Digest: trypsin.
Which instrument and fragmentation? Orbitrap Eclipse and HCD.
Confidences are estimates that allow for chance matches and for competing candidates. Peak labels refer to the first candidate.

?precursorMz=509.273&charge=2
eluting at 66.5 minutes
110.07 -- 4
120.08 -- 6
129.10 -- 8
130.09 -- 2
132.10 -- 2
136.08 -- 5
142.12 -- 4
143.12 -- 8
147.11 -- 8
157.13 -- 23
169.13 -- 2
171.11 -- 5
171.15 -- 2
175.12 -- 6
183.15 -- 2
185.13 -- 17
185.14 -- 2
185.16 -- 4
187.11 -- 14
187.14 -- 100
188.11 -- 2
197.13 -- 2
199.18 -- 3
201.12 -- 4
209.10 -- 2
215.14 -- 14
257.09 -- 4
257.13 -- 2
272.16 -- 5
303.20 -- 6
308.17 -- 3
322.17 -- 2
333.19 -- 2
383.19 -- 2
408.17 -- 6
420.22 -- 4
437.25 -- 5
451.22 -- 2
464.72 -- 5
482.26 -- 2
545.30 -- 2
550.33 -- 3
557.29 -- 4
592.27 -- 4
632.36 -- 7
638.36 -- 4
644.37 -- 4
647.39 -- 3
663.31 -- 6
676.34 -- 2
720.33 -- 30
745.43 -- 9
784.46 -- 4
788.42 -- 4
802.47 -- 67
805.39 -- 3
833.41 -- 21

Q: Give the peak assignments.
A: y(1) +K 147.11, y(2) +W 333.19, y(3) +S 420.22, y(5) +GD 592.27, y(6) +A 663.31, y(7) +G 720.33, y(8) +L 833.41, b(2) +AL 185.13, y(1)-H2O 129.10, y(1)-NH3 130.09, a(2) 157.13

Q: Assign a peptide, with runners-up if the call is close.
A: ALLGAGDSWK
Posterior probability: 99%
Could also be: none

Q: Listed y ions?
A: y1, y2, y3, y5, y6, y7 and y8.

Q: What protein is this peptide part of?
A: ADP-ribosylhydrolase ARH1 (H671_4g13178, A0A061I5M8), residues 286 to 295; it is shared, with other genes numbering 2.